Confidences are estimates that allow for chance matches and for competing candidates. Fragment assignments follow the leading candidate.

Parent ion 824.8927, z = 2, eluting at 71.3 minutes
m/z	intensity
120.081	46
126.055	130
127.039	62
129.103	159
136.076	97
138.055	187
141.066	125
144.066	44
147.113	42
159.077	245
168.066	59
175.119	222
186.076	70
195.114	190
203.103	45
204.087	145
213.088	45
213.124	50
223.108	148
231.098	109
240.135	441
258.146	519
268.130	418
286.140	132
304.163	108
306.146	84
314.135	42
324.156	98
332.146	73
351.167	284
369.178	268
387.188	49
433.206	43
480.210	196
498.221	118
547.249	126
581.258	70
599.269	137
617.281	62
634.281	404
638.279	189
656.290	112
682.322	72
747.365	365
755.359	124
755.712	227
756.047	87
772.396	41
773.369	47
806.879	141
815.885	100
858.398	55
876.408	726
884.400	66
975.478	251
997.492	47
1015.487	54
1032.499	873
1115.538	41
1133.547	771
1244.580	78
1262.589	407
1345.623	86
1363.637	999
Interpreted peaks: 175.119 is y1+, 304.163 is y2+, 433.206 is y3+, 547.249 is y4+, 634.281 is y5+, 747.365 is y6+, 876.408 is y7+, 975.478 is y8+, 1032.499 is y9+, 1133.547 is y10+, 1262.589 is y11+, 1363.637 is y12+, 682.322 is y12++, 286.140 is b2+, 387.188 is b3+, 617.281 is b5+, 773.369 is b7+, 1345.623 is b12+, 858.398 is y7-H2O+, 1115.538 is y10-H2O+, 1244.580 is y11-H2O+, 268.130 is b2-H2O+, 369.178 is b3-H2O+, 498.221 is b4-H2O+, 599.269 is b5-H2O+, 656.290 is b6-H2O+, 755.359 is b7-H2O+, 884.400 is b8-H2O+, 997.492 is b9-H2O+, 159.077 is a1+, 258.146 is a2+, 815.885 is prec-H2O++, 203.103 is TE-CO internal, 213.088 is TE-H2O internal, 231.098 is TE internal, 314.135 is TET-H2O internal, 332.146 is TET internal
What it could be:
1. [Carbamidomethyl]-EVTETGVELSNEER - possible
2. E[Carbamidomethyl]VTETGVELSNEER - unlikely
Too few site-determining ions to place the modification firmly.
Measured neutral mass: 1647.771 Da

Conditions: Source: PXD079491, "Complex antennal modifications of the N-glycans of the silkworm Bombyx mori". The sample analysed here came from Bombyx mori. The sample: extract: HILIC glycopeptide enrichment, trypsin in-solution digest. Digestion of the proteins employed trypsin. Acquired on Q Exactive HF with HCD.